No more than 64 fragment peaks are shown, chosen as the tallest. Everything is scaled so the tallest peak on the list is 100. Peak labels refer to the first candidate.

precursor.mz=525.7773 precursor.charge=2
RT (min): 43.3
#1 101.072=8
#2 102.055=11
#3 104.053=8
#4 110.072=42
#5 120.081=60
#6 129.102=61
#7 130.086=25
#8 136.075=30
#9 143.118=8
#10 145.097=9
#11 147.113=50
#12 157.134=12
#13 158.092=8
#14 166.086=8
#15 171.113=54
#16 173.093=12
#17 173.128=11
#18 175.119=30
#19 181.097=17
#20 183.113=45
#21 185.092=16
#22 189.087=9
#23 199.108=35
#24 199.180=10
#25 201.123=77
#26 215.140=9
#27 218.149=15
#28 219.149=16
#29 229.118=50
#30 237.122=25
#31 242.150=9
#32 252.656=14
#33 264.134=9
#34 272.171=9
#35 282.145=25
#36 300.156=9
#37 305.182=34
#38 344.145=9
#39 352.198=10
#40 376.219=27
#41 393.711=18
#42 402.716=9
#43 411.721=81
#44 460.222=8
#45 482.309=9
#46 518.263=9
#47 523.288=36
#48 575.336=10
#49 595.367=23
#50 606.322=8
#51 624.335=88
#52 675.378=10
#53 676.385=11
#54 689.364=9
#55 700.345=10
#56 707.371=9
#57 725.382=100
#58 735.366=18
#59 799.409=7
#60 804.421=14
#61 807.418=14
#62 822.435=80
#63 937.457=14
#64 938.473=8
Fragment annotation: 120.081: F immonium, 129.102: y1-H2O, 130.086: y1-NH3, 147.113: y1, 171.113: internal PT-CO, 181.097: internal PT-H2O, 199.108: internal PT, 201.123: a2, 218.149: y2, 229.118: b2, 282.145: internal PTT-H2O, 300.156: internal PTT, 305.182: y3, 376.219: y4, 402.716: y8-H2O²⁺, 411.721: y8²⁺, 518.263: internal PTTFA, 523.288: y5, 606.322: y6-H2O, 624.335: y6, 707.371: y7-H2O, 725.382: y7, 804.421: y8-H2O, 822.435: y8, 937.457: y9
Likeliest peptide: IDPTTFASAK - high, 99%
Mods: none
Molecular formula: C47H75N11O16
Calculated mass: 1049.5393 Da
Precursor mass error: +0.7 ppm
Intensity explained: 65%
Bond coverage: 9 of 9

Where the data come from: The sample was taken from Drosophila melanogaster. Proteins were subjected to digestion with trypsin. Spectra were recorded on Q Exactive using HCD fragmentation.